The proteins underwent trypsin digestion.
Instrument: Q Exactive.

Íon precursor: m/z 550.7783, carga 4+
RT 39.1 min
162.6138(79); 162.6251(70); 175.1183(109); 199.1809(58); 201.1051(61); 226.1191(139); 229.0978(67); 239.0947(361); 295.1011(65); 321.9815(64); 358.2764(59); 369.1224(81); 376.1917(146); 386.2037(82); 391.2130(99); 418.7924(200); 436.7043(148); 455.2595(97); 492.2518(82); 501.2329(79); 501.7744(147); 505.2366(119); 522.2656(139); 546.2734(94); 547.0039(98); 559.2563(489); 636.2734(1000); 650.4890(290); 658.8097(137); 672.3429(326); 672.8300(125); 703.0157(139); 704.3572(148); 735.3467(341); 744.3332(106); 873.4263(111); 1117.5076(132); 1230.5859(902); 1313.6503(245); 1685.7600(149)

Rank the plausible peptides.
KAADKDPMLLSGTHVMEGSGR (0.99)

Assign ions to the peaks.
636.2734 y6, 1230.5859 y12, 559.2563 y11++, 735.3467 y7, 672.3429 y13++, 436.7043 y8++, 376.1917 y4, 1117.5076 y11, 505.2366 y5, 175.1183 y1, 546.2734 prec-H2O++++, 492.2518 y14+++, 386.2037 b4

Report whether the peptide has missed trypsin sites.
2 altogether: after K1 and K5.

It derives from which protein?
Calcium-transporting ATPase (LOC113068134, A0A6P6MIH6, Carassius auratus), residues 250 to 270 (shared; other genes: 1).